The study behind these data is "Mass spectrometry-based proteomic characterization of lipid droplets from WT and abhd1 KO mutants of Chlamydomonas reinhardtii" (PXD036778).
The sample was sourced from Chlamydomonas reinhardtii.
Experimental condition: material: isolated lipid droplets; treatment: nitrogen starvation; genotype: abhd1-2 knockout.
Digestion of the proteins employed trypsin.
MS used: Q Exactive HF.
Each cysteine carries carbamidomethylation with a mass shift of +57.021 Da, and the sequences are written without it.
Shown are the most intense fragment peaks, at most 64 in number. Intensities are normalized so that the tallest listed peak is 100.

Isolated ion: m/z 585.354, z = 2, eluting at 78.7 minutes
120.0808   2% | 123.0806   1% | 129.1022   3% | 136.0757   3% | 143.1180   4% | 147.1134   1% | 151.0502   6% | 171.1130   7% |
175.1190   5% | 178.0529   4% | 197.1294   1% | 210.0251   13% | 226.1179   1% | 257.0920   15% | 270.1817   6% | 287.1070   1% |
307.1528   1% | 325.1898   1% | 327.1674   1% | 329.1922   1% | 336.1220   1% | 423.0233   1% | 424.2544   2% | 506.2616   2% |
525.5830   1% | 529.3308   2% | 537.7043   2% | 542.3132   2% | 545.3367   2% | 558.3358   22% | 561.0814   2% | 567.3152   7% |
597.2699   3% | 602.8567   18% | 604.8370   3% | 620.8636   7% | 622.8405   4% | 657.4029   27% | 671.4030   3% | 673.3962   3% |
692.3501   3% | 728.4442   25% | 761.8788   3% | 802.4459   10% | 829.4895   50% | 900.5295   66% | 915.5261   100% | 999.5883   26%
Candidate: AVVATAVGNVLR 0.99
Mods: none | Calculated mass: 1168.6928 Da | Intensity explained: 51% | Bonds covered: 7 of 11 | From protein: DUF676 domain-containing protein (CHLRE_05g233850v5, A0A2K3DRS6) | Order taken from the database: A1-V2, G8-L11
Fragment assignments:
143.1180,a2
171.1130,b2
175.1190,y1
270.1817,b3
424.2544,b5-H2O
558.3358,y5
657.4029,y6
728.4442,y7
829.4895,y8
900.5295,y9
999.5883,y10